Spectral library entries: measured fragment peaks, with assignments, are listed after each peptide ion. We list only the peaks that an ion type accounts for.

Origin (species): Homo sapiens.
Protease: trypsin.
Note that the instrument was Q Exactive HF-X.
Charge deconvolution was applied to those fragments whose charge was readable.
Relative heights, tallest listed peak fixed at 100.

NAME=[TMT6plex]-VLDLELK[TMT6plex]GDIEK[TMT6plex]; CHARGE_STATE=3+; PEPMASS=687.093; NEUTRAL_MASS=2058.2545
(230.170 41%) (intact tag)
(301.243 10%) (a1)
(329.238 15%) (b1)
(376.275 10%) (y1)
(442.322 5%) (b2)
(505.318 5%) (y2)
(557.350 22%) (b3)
(618.403 14%) (y3)
(670.434 4%) (b4)
(733.430 2%) (y4)
(790.451 11%) (y5)
(799.476 9%) (b5)
(912.560 4%) (b6)
(1147.709 5%) (y6)
(1260.792 8%) (y7)
(1269.819 5%) (b7)
(1389.833 3%) (y8)
(1441.867 18%) (b9)
(1502.920 15%) (y9)
(1617.948 6%) (y10)
(1683.994 4%) (b11)
(1731.031 11%) (y11)
(2059.263 100%) (precursor)
END
Confidence: almost certain

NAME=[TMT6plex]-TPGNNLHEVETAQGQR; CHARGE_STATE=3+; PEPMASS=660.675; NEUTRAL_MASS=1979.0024
(110.071 100%) (immonium H)
(175.119 21%) (y1)
(230.170 15%) (intact tag)
(239.114 7%) (internal HE-CO)
(267.109 14%) (internal HE)
(269.125 5%) (internal PGN)
(303.223 7%) (a1)
(331.218 30%) (b1)
(360.199 6%) (y3)
(383.167 7%) (internal PGNN)
(485.292 8%) (b3)
(559.295 9%) (y5)
(599.336 30%) (b4)
(685.383 11%) (a5)
(696.352 8%) (b5-NH3)
(713.379 92%) (b5)
(789.385 31%) (y7)
(798.468 20%) (a6)
(826.463 57%) (b6)
(888.454 55%) (y8)
(935.522 10%) (a7)
(963.521 28%) (b7)
(999.484 11%) (y9-H2O)
(1017.496 60%) (y9)
(1092.564 35%) (b8)
(1154.554 40%) (y10)
(1191.635 6%) (b9)
(1403.710 5%) (b11-H2O)
END
Confidence: almost certain

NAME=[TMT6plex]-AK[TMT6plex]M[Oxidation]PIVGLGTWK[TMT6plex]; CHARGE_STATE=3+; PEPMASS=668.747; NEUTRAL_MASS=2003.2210
(230.170 48%) (intact tag)
(301.207 7%) (b1)
(376.275 100%) (y1)
(562.355 10%) (y2)
(630.469 11%) (a2)
(720.424 15%) (y4)
(741.501 9%) (b3-CH4SO)
(890.529 14%) (y6)
(951.638 25%) (b5-CH4SO)
(987.641 10%) (a5)
(989.597 9%) (y7)
(1015.637 7%) (b5)
(1050.707 14%) (b6-CH4SO)
(1107.729 18%) (b7-CH4SO)
END
Confidence: almost certain